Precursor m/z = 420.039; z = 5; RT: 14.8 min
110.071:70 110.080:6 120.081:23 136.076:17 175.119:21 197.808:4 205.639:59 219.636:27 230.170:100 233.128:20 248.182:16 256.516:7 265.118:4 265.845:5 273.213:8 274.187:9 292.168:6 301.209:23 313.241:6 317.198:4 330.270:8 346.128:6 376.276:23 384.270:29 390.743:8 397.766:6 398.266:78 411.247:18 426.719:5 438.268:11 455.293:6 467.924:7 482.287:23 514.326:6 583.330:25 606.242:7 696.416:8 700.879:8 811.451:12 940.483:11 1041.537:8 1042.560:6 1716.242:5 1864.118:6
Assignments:
mz,ion
175.119,y1
274.187,y2
411.247,y3
482.287,y4
583.330,y5
292.168,y5++
696.416,y6
811.451,y7
940.483,y8
1041.537,y9
301.209,b1
438.268,b2
219.636,b2++
398.266,b3++
265.845,b3+++
700.879,b8++
233.128,y4-NH3++
273.213,a1
265.118,int(YT)
346.128,int(TED)
606.242,int(PYTED)
110.071,imm(H)
136.076,imm(Y)
230.170,whole tag
Candidate peptides:
* (tmt)-AHK(tmt)PYTEDLTAHVR [0.99]
Theoretical neutral mass: 2095.1580 Da
Matched intensity: 69%
From protein: Polypeptide N-acetylgalactosaminyltransferase 18 (GALNT18, Q6P9A2)
Residues: 386-399
Observed mass: 2095.159 Da

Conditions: The sample was prepared from Homo sapiens. Proteolysis: trypsin. The mass spectrometer used was Orbitrap Exploris 480, with HCD as the fragmentation method.